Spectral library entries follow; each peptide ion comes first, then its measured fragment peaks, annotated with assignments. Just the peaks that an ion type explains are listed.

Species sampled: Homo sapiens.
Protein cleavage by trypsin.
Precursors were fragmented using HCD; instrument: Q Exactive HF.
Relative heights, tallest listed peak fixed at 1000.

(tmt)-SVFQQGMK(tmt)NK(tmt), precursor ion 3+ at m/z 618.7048
1. 120.082; 67 imm F
2. 230.171; 1000 tag ion
3. 289.209; 84 a1
4. 317.204; 247 b1
5. 376.277; 156 y1
6. 388.276; 111 a2
7. 416.273; 264 b2
8. 424.294; 67 y3(2+)
9. 489.815; 63 y4(2+)
10. 490.321; 187 y2
11. 518.327; 120 y5(2+)
12. 563.340; 186 b3
13. 573.843; 76 y6-NH3(2+)
14. 582.353; 85 y6(2+)
15. 612.700; 106 precursor-H2O(3+)
16. 613.029; 230 precursor-NH3(3+)
17. 637.870; 56 y7-NH3(2+)
18. 646.384; 87 y7(2+)
19. 682.893; 64 b8(2+)
20. 683.394; 73 b8(2+) iso1
21. 691.400; 155 b4
22. 719.921; 295 y8(2+)
23. 769.455; 148 y9(2+)
24. 819.459; 103 b5
25. 1035.641; 85 y5
26. 1163.704; 73 y6
Estimated confidence: confident, 99%

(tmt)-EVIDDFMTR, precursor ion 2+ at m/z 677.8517
1. 104.054; 210 imm M
2. 112.088; 88 imm R-NH3
3. 120.082; 412 imm F
4. 158.093; 176 y1-NH3
5. 175.120; 584 y1
6. 230.171; 762 tag ion
7. 259.141; 227 y2-NH3
8. 276.168; 88 y2
9. 331.220; 212 a1
10. 359.214; 645 b1
11. 430.289; 128 a2
12. 458.283; 299 b2
13. 537.254; 191 y4-NH3
14. 554.278; 985 y4
15. 571.369; 179 b3
16. 669.304; 539 y5
17. 686.394; 427 b4
18. 784.331; 98 y6
19. 801.422; 1000 b5
20. 897.413; 89 y7
21. 920.498; 92 a6
22. 948.492; 370 b6
23. 996.487; 177 y8
24. 1079.531; 101 b7
Estimated confidence: confident, 99%

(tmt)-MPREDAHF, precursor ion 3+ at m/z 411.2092
1. 110.072; 824 imm H
2. 120.081; 498 imm F
3. 166.087; 138 y1
4. 209.104; 41 int. AH
5. 230.171; 359 tag ion
6. 361.212; 90 b1
7. 429.722; 1000 b5(2+)
8. 465.241; 152 b6(2+)
Estimated confidence: fairly confident, 90%

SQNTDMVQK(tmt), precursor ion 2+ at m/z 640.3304
1. 199.072; 152 b2-NH3
2. 216.098; 715 b2
3. 230.171; 1000 tag ion
4. 313.115; 138 b3-NH3
5. 331.126; 118 int. NTD
6. 359.214; 269 y4-NH3(2+)
7. 376.276; 662 y1
8. 486.322; 83 y2-H2O
9. 487.309; 137 y2-NH3
10. 504.334; 896 y2
11. 546.217; 83 b5
12. 603.403; 462 y3
13. 734.445; 324 y4
14. 849.470; 319 y5
15. 950.516; 157 y6
16. 1047.534; 97 y7-NH3
17. 1064.564; 161 y7
Estimated confidence: confident, 99%

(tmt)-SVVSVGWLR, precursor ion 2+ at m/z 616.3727
1. 159.092; 454 imm W
2. 175.119; 622 y1
3. 230.170; 1000 tag ion
4. 271.176; 142 y2-NH3
5. 317.202; 221 b1
6. 416.270; 190 b2
7. 515.340; 188 b3
8. 602.375; 209 b4
9. 607.369; 104 precursor-H2O(2+)
10. 717.406; 154 y6
11. 758.462; 484 b6
12. 816.472; 130 y7
13. 916.545; 158 a7
14. 944.538; 104 b7
Estimated confidence: confident, 99%